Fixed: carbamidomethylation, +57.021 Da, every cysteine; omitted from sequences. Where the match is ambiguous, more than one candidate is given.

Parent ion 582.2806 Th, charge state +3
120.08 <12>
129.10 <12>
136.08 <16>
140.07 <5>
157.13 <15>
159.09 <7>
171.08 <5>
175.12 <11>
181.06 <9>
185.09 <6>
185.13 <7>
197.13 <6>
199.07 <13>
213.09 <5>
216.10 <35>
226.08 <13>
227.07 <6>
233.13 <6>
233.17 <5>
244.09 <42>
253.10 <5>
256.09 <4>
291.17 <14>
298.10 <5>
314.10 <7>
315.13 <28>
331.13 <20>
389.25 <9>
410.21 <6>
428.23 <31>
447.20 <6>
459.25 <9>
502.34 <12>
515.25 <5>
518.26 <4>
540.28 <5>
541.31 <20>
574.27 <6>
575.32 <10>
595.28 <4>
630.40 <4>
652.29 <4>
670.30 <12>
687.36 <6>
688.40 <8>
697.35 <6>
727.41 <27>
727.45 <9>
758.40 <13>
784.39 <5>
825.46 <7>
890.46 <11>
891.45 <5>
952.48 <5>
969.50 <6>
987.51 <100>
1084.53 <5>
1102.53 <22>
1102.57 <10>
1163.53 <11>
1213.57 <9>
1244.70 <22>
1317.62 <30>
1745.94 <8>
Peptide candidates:
  NEAISQDPYWLHSGK [firm, 99%]
Molecular formula: C78H113N21O25; Precursor mass error: -1.0 ppm; Intensity explained: 61%; Bonds covered: 9 of 14; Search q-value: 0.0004; Residues whose order the peaks leave open: N1-E2, I4-S5, Y9-W10, S13-K15
Annotated peaks:
* 291.17 = y3 +SGK
* 428.23 = y4 +H
* 541.31 = y5 +L
* 890.46 = y7 +YW
* 987.51 = y8 +P
* 1102.53 = y9 +D
* 244.09 = b2 +NE
* 315.13 = b3 +A
* 515.25 = b5 +IS
* 1317.62 = b11
* 129.10 = y1-H2O
* 410.21 = y4-H2O
* 969.50 = y8-H2O
* 1084.53 = y9-H2O
* 1213.57 = y10-NH3
* 226.08 = b2-H2O
* 227.07 = b2-NH3
* 298.10 = b3-NH3
* 216.10 = a2
* 157.13 = int AI-CO
* 185.09 = int DP-CO
* 185.13 = int AI
* 213.09 = int DP
* 331.13 = int SQD
* 447.20 = int PYW
* 697.35 = int PYWLH
* 136.08 = Y immonium
* 159.09 = W immonium

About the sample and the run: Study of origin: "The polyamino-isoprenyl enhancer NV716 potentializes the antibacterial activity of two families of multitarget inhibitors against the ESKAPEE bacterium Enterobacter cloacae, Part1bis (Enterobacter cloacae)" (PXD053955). The biological source of the sample is Enterobacter cloacae. Sample details: strain: ATCC 23355; material: cell lysate; extract: streptavidin enrichment of click-labelled proteins. The protease here was trypsin. Measured on Q Exactive Plus. Peaks come from MaxQuant's processed lists, in which most multiply charged fragments are given as 1+.